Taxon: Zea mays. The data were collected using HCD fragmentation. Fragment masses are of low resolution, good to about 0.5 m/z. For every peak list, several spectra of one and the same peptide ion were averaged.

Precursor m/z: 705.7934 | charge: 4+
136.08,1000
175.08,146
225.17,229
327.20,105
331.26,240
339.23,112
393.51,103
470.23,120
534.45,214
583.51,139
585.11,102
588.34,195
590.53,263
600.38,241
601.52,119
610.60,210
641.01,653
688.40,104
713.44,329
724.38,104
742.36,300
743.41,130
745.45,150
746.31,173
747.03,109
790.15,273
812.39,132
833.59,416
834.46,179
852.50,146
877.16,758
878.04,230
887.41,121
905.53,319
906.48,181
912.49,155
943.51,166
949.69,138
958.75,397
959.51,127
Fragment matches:
| m/z | ion |
|---|---|
| 136.08 | Y immonium |
| 175.08 | y1 |
| 225.17 | b2 |
| 331.26 | y2 |
| 585.11 | y16+++ |
| 588.34 | b5 |
| 610.60 | y10++ |
| 724.38 | b7-H2O |
| 742.36 | b7 |
| 743.41 | b7 isotope |
| 746.31 | y13++ |
| 790.15 | y14++ |
| 833.59 | y15++ |
| 852.50 | y7 |
| 877.16 | y16++ |
| 887.41 | b8-H2O |
| 905.53 | b8 |
| 906.48 | b8 isotope |
| 958.75 | y17++ |
Call: SHTFDPGYYSSSGSQHDDGYDADRR (prob. 99%)
Calculated monoisotopic mass: 2819.1444 Da
Share of listed intensity explained: 58%
Cleavages seen: 12 of 24
Order taken from the database: S1-H2, T3-D5, P6-G7, G13-Q15, H16-D18, G19-D23